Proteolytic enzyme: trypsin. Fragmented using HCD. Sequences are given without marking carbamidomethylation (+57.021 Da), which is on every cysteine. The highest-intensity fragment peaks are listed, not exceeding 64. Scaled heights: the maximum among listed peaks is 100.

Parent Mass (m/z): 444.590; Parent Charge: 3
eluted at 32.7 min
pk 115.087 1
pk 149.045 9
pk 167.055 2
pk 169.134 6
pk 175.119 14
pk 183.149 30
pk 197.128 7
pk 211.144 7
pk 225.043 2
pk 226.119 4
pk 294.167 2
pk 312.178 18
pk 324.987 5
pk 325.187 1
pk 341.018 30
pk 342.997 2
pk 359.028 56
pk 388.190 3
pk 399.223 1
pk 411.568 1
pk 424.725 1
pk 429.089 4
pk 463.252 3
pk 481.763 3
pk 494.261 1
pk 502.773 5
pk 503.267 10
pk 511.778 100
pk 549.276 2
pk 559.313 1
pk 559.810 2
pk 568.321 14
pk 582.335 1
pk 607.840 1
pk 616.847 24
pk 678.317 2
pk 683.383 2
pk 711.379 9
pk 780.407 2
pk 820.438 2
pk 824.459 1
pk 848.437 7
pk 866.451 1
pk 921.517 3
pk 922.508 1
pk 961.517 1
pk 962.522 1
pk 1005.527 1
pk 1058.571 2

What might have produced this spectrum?
VPIPQVTREHR (high)

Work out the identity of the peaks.
a2 169.13; y1 175.12; int(PI-CO) 183.15; b2 197.13; int(PI) 211.14; int(PQ) 226.12; y2-H2O 294.17; y2 312.18; int(PQV) 325.19; y6 2+ 399.22; y10 3+ 411.57; y7 2+ 463.25; y8-H2O 2+ 502.77; y8-NH3 2+ 503.27; y8 2+ 511.78; y9-H2O 2+ 559.31; y9-NH3 2+ 559.81; y9 2+ 568.32; int(PQVTR) 582.34; y10-H2O 2+ 607.84; y10 2+ 616.85; int(PQVTRE) 711.38; y6-NH3 780.41; y8-NH3 1005.53